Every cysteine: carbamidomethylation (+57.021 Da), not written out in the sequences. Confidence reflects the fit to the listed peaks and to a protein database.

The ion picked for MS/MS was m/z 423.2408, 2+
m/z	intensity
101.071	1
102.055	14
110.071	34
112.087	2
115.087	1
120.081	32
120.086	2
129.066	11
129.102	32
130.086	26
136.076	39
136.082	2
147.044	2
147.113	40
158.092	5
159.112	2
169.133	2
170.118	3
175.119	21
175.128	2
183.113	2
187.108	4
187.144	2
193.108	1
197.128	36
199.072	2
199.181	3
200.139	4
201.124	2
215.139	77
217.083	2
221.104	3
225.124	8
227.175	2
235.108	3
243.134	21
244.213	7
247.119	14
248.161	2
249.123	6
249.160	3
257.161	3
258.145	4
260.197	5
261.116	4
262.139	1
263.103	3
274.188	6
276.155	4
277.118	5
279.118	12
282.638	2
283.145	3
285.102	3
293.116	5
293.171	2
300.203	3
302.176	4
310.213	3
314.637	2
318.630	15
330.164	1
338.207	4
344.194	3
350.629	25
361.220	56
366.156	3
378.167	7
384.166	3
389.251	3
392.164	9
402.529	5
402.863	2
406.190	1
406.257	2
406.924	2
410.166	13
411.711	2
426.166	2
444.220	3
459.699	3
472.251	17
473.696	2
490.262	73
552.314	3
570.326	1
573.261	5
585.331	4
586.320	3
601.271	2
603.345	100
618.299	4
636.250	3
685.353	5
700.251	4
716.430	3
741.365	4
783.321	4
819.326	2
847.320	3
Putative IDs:
  EILESVR (confident)
Modified residues: none | Molecular formula: C36H64N10O13 | Matched intensity: 46% | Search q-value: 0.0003 | Species: Entamoeba histolytica | Order taken from the database: none
Fragment assignments: a1 = 102.055, imm R-NH3 = 112.087, y1-NH3 = 158.092, int(SV-CO) = 159.112, y1 = 175.119, int(SV) = 187.108, int(ES-H2O) = 199.072, int(IL-CO) = 199.181, a2 = 215.139, int(ES) = 217.083, b2-H2O = 225.124, int(IL) = 227.175, b2 = 243.134, y2-NH3 = 257.161, y2 = 274.188, y5-H2O(2+) = 293.171, y5(2+) = 302.176, int(LES) = 330.164, b3-H2O = 338.207, y3-NH3 = 344.194, y3 = 361.220, y4-H2O = 472.251, y4 = 490.262, y5-H2O = 585.331, y5-NH3 = 586.320, y5 = 603.345, y6 = 716.430
Probable co-eluting peptide: HM[+15.9949]YHDFYLK [z=3] - y1 = 147.113, y2 = 260.197, b2 = 285.102, y4 = 570.326, y5 = 685.353, b5 = 700.251, b6 = 847.320

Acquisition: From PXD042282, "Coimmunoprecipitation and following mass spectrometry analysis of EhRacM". Material from Entamoeba histolytica HM-1:IMSS was analysed. Sample conditions: strain: HM-1:IMSS; material: trophozoites; genotype: HA-EhRacM overexpression; treatment: DSP crosslinking; medium: BIS medium; extract: anti-HA co-immunoprecipitation eluate. Protein digestion was performed with trypsin. Instrument for these spectra: Orbitrap Fusion Lumos.